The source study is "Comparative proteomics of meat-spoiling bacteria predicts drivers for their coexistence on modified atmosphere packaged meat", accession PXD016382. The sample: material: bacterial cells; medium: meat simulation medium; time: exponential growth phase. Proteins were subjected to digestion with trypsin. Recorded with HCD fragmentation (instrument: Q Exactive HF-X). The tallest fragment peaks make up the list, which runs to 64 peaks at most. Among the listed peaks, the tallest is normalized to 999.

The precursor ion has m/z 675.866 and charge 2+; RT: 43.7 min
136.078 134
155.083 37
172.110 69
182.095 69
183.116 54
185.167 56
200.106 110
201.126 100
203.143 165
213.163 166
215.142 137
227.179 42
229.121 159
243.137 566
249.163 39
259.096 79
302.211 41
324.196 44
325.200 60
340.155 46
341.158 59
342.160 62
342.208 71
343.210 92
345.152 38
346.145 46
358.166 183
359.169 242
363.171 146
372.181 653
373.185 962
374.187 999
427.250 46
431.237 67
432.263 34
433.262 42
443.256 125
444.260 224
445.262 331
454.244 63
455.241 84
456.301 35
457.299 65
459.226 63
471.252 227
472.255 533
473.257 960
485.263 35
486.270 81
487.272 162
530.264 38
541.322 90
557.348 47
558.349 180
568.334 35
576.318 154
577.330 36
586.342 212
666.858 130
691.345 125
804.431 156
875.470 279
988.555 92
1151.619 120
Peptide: QAYIALDGTGVSR (high, 99%)
PTMs: none | Chemical formula: C58H95N17O20 | Theoretical neutral mass: 1349.6939 Da | Matched intensity: 18% | Observed mass: 1349.717 Da | Order taken from the database: Q1-A2, G8-R13
Explained peaks: 136.078 Imm-Y | 172.110 a2 | 182.095 b2-H2O | 200.106 b2 | 343.210 y3-H2O | 346.145 b3-NH3 | 363.171 b3 | 459.226 b4-NH3 | 486.270 y10-NH3^2 | 530.264 b5-NH3 | 576.318 y6 | 666.858 precursor-H2O^2 | 691.345 y7 | 804.431 y8 | 875.470 y9 | 988.555 y10 | 1151.619 y11